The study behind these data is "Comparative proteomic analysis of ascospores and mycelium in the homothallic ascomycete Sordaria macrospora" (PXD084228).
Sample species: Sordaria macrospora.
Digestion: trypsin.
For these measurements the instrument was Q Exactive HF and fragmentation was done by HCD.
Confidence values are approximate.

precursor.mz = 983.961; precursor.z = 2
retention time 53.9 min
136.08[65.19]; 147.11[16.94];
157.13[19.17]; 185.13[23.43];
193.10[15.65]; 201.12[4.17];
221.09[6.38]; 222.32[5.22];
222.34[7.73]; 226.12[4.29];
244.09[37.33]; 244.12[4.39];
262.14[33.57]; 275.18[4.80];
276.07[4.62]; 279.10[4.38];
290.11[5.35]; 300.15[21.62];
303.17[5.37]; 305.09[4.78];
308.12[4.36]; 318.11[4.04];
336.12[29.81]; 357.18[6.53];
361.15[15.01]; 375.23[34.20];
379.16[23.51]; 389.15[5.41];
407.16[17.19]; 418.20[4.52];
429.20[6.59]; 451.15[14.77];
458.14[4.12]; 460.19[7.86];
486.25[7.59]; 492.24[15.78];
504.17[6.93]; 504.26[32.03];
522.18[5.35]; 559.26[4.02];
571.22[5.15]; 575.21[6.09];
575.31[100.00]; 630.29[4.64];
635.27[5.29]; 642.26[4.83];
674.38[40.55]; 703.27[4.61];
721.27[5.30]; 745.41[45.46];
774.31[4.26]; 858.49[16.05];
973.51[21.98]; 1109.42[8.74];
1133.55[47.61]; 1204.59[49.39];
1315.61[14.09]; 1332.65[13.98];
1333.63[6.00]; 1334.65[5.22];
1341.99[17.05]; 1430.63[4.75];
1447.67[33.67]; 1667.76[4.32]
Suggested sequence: IADGYDQAC[Carbamidomethyl]DIAVAELDK, probability 99%
Mods: carbamidomethylation on C9
Elemental formula: C83H131N21O32S
Theoretical neutral mass: 1965.8990 Da
Share of listed intensity explained: 81%
Bonds covered: 16 of 17
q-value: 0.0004
Taxon: Sordaria macrospora
Measured neutral mass: 1965.907 Da
Peak labels:
136.08: Imm-Y
147.11: y1+
157.13: a2+
185.13: b2+
193.10: int. GY-CO
221.09: int. GY
244.09: int. DQ
262.14: y2+
276.07: int. C[Carbamidomethyl]D
279.10: int. YD
300.15: b3+
336.12: int. DGY
357.18: b4+
375.23: y3+
389.15: int. C[Carbamidomethyl]DI
407.16: int. YDQ
429.20: int. AELD
451.15: int. DGYD
460.19: int. AC[Carbamidomethyl]DI
486.25: y4-H2O+
504.26: y4+
575.31: y5+
635.27: b6+
674.38: y6+
745.41: y7+
858.49: y8+
973.51: y9+
1109.42: b10+
1133.55: y10+
1204.59: y11+
1315.61: y12-NH3+
1332.65: y12+
1430.63: y13-NH3+
1447.67: y13+
1667.76: y15+